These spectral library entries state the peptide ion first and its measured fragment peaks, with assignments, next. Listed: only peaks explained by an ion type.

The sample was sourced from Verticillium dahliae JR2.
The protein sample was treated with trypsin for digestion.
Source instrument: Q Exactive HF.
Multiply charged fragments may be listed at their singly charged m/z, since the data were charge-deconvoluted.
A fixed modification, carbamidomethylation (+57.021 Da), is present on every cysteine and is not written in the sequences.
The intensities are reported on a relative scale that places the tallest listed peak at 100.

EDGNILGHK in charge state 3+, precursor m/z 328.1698
84.05 25 immonium E-H2O
84.08 7 immonium K-NH3
86.10 100 immonium L/I
87.06 5 immonium N
88.04 4 immonium D
102.06 5 a1
110.07 14 immonium H
129.10 10 y1-H2O
130.09 2 y1-NH3
147.11 4 y1
227.07 12 b2-H2O
266.16 7 y2-H2O
284.17 7 y2
287.10 4 internal DGN
308.17 6 internal LGH
323.18 4 y3-H2O
341.19 32 y3
369.71 4 y7^2
398.13 9 b4-H2O
416.14 2 b4
436.26 2 y4-H2O
454.28 24 y4
511.21 4 b5-H2O
567.36 4 y5
Reliability: near certain, 99%

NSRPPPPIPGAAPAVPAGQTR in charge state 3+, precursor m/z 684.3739
141.10 4 internal AP-CO
155.08 13 internal PG
169.10 16 internal AP
175.12 3 y1
186.09 2 internal GQ
226.12 37 internal PGA
268.17 6 internal IPG
276.65 9 b5^2
297.16 29 internal PGAA
315.17 3 y6^2
325.17 21 b6^2
358.18 4 b3
596.83 4 y13^2
612.31 4 y6-NH3
629.34 49 y6
728.41 4 y7
746.40 11 b7
799.44 3 y8
831.48 40 a8
859.48 70 b8
896.50 100 y9
967.53 4 y10
1127.63 12 a12
1155.62 16 b12
1192.64 16 y13
Reliability: near certain, 99%